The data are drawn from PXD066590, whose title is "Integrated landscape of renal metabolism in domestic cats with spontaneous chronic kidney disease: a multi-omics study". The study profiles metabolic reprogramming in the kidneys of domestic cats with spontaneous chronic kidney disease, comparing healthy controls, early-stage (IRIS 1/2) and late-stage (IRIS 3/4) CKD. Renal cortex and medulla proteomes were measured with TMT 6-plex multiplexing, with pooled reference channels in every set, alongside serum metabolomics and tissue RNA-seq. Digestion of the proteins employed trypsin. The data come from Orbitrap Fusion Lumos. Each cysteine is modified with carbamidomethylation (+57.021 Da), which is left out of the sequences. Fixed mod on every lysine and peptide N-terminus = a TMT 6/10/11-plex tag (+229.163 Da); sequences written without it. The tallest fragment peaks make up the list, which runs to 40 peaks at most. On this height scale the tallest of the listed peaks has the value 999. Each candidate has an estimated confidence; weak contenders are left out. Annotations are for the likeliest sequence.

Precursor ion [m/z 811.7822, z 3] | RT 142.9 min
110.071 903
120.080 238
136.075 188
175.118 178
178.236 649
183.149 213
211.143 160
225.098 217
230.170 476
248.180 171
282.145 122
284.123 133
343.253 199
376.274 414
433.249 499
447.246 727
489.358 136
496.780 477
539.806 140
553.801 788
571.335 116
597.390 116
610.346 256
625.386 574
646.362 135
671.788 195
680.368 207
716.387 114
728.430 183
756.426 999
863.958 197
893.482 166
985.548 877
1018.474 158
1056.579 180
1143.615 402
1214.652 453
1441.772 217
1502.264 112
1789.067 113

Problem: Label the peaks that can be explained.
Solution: [(110.071, "H immonium"), (175.118, "y1"), (183.149, "internal PL-CO"), (211.143, "internal PL"), (230.170, "cleaved tag"), (343.253, "b1"), (447.246, "b6 2+"), (496.780, "b7 2+"), (553.801, "b8 2+"), (597.390, "a4"), (610.346, "b9 2+"), (625.386, "b4"), (680.368, "b11-H2O 2+"), (716.387, "b12-NH3 2+"), (728.430, "a5"), (756.426, "b5"), (893.482, "b6"), (985.548, "y8"), (1056.579, "y9"), (1143.615, "y10"), (1214.652, "y11"), (1441.772, "y13")]

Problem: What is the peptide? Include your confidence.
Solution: LGPQMHVNLASAPLLEQVMR (confidence 0.99)

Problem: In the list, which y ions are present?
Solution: y1, y8, y9, y10, y11 and y13.

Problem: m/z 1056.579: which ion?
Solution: Peak m/z 1056.579 -> y9: the last 9 residues (APLLEQVMR), charge 1+.

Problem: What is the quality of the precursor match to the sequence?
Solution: The calculated m/z is 811.7818, so the error is +0.5 ppm.